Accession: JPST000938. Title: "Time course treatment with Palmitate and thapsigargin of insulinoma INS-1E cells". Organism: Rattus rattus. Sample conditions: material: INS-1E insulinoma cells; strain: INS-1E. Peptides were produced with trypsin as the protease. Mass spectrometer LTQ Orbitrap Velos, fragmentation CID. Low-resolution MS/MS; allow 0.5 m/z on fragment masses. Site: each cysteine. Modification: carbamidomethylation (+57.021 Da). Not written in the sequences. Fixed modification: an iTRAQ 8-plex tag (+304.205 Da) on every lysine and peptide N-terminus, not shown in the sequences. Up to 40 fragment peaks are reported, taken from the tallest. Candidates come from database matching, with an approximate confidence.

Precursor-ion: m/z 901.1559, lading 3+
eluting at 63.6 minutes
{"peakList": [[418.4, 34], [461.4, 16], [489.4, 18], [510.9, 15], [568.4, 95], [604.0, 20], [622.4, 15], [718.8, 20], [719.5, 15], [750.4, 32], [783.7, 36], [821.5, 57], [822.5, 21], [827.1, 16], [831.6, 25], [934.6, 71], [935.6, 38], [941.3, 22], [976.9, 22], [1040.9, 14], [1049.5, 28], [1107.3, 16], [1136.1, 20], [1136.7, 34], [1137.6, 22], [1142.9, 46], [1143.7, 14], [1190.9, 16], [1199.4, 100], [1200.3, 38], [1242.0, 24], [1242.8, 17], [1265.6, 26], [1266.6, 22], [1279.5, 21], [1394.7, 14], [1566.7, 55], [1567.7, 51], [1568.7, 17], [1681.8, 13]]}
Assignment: LAKVDATEESDLAQQYGVR
Probability: 99%
Modified residues: only the fixed ones
Theoretical neutral mass: 2700.4544 Da
Precursor mass error: -3.1 ppm
Matched intensity: 73%
Bond coverage: 13 of 18
Protein match: Protein disulfide-isomerase (P4hb, P04785)
Protein positions: 81-99
Precursor neutral mass: 2700.446 Da
Stretches of unproven order: K3-V4, Q15-R19
What each peak is: 568.4 [b5^2]; 934.6 [y8]; 821.5 [y7]; 1566.7 [y14]; 1567.7 [y14 iso1]; 1142.9 [y18^2]; 935.6 [y8 iso1]; 783.7 [b9^2]; 1136.7 [y10]; 418.4 [b1]; 750.4 [y6]; 1049.5 [y9]; 1265.6 [y11]; 1137.6 [y10 iso1]; 941.3 [b12^2]; 976.9 [b13^2]; 1266.6 [y11 iso1]; 822.5 [y7 iso1]; 604.0 [b6^2]; 489.4 [b2]; 461.4 [a2 or b3^2]; 1107.3 [y17^2]; 827.1 [b10^2]; 622.4 [y5]; 510.9 [b4^2]; 1394.7 [y12]; 1040.9 [b14^2]; 1681.8 [y15]